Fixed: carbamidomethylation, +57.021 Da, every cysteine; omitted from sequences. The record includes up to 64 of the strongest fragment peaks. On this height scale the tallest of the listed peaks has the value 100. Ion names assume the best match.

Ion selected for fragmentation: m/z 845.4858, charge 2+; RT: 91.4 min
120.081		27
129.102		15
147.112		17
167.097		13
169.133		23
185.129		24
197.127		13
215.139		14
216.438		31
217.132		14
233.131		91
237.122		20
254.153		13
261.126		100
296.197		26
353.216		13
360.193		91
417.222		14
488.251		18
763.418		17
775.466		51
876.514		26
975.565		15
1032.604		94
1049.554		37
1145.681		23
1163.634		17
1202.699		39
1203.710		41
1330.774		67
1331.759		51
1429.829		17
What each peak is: 147.112 y1 +K, 775.466 y7, 876.514 y8 +T, 1032.604 y10 +GV, 1145.681 y11 +I, 1202.699 y12 +G, 1330.774 y14 +GA, 1429.829 y15 +V, 261.126 b2 +M[Oxidation]L, 360.193 b3 +V, 488.251 b5 +GA, 129.102 y1-H2O, 197.127 b2-CH4SO, 296.197 b3-CH4SO, 353.216 b4-CH4SO, 233.131 a2, 120.081 imm. F, 1203.710 y12 isotope
Putative peptide: M[Oxidation]LVGAGIGVTPFASILK (prob. 99%)
Formula: C78H132N18O21S
Precursor error: +2.1 ppm
Explained intensity: 72%
Bond coverage: 8 of 16
Order not fixed by the main ion series: M1-L2, G4-A5, G8-V9, P11-L16

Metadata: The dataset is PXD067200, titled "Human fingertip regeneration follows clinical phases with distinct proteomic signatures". Organism(s): Homo sapiens. The sample: material: wound fluid; clinical group: fingertip amputation wound; treatment: silicone finger cap. Digest: trypsin. Mass spectrometer: Q Exactive HF.